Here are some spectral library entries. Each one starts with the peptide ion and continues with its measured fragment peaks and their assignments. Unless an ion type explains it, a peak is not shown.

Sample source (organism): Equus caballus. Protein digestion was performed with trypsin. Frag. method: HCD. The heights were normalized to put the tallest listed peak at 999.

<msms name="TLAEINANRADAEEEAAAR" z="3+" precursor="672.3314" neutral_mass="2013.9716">
<masses>158.093 173.092 175.119 185.128 187.144 201.087 215.139 286.176 388.228 517.276 646.315 687.322 744.343 800.886 846.396 865.408 900.927 1032.447</masses>
<heights>22 35 106 24 999 96 459 165 97 96 44 30 192 245 134 154 587 49</heights>
<annotation>"y1-17" "int AE-28" "y1" "int LA" "a2" "int AE" "b2" "b3" "y4" "y5" "y6" "y13^2+" "y14^2+" "y15^2+" "y8" "y16^2+" "y17^2+" "y10"</annotation>
</msms>
How sure: very high

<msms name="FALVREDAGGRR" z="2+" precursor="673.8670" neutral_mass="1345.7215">
<masses>157.108 158.092 175.119 191.118 219.112 332.196 499.275 516.299 586.812 631.327 664.862 665.358 716.410 743.340 814.410 831.435 1016.518 1155.595 1172.616</masses>
<heights>66 72 999 99 183 103 71 151 89 30 357 804 45 41 31 397 62 59 192</heights>
<annotation>"y1-18" "y1-17" "y1" "a2" "b2" "b3" "y5-17" "y5" "b11^2+" "y6" "parent-18^2+" "parent-17^2+" "b6" "y7-17" "b7-17" "b7" "b10" "b11-17" "b11"</annotation>
</msms>
How sure: very high

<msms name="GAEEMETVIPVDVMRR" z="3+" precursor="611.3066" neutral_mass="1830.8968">
<masses>175.119 258.108 281.168 312.155 344.127 362.137 436.742 493.284 561.329 593.342 657.863 698.366 723.384 787.906 854.467 855.452 872.477</masses>
<heights>911 229 255 467 281 207 999 308 338 440 317 343 327 170 193 584 672</heights>
<annotation>"y1" "b3" "y4^2+" "int PVD" "int MET-18" "int MET" "y7^2+" "y8^2+" "y4" "y10^2+" "y11^2+" "int PVDVMR" "y12^2+" "y13^2+" "y7-18" "y7-17" "y7"</annotation>
</msms>
How sure: very high

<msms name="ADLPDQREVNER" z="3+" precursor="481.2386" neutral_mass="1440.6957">
<masses>158.092 159.076 175.119 185.092 187.071 213.087 381.524 401.179 418.206 456.737 457.232 465.741 517.273 523.250 563.267 571.781 628.321 646.313 785.388 913.446</masses>
<heights>82 128 411 43 144 80 44 31 74 141 167 999 97 196 79 510 262 116 27 31</heights>
<annotation>"y1-17" "a2" "y1" "int PD-28" "b2" "int PD" "y9^3+" "y3-17" "y3" "y7-18^2+" "y7-17^2+" "y7^2+" "y4" "y8^2+" "y9-17^2+" "y9^2+" "y10^2+" "y5" "y6-17" "y7-17"</annotation>
</msms>
How sure: very high